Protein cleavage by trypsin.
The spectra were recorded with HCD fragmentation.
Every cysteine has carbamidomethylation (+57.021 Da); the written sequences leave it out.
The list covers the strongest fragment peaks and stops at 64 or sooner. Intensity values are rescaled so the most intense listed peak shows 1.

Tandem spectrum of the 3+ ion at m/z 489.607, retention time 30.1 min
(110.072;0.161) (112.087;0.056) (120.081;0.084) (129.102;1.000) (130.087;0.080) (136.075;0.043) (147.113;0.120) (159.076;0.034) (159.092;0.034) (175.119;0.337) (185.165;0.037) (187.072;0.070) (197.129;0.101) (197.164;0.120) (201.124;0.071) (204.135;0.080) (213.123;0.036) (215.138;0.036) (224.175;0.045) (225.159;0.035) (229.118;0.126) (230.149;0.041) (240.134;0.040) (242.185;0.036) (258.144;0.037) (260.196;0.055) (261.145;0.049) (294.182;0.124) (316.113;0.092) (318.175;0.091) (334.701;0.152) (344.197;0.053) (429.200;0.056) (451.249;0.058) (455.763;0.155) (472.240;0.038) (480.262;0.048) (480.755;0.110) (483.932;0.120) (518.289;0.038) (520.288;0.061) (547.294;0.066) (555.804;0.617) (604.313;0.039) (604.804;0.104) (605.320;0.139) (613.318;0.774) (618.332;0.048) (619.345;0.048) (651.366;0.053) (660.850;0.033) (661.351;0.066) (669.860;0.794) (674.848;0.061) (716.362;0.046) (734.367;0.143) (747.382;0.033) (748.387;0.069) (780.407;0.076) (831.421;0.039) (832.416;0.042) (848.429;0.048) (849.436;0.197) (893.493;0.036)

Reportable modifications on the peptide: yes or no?
No, none to report.

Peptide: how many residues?
12 amino acid residues.

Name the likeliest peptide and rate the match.
- KLDAEIESIHRR, secure, 99%

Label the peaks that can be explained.
* 669.860 = y11^2
* 613.318 = y10^2
* 555.804 = y9^2
* 175.119 = y1
* 110.072 = H immonium
* 455.763 = y7^2
* 334.701 = y5^2
* 229.118 = LD internal
* 483.932 = precursor-17^3
* 604.804 = y10-17^2
* 316.113 = DAE internal
* 780.407 = y6-17
* 201.124 = SI internal
* 187.072 = DA internal
* 661.351 = y11-17^2
* 547.294 = y9-17^2
* 520.288 = y8^2
* 451.249 = y3-17
* 112.087 = R-17 immonium
* 429.200 = LDAE internal
* 651.366 = y5-17
* 224.175 = b2-18
* 604.313 = y10-18^2
* 893.493 = y7-17
* 242.185 = b2
* 225.159 = b2-17
* 159.076 = DA-28 internal
* 660.850 = y11-18^2

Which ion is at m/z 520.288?
The peak at m/z 520.288 is y8^2: the last 8 residues (EIESIHRR), charge 2+.

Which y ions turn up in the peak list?
y1, y5, y7, y8, y9, y10 and y11.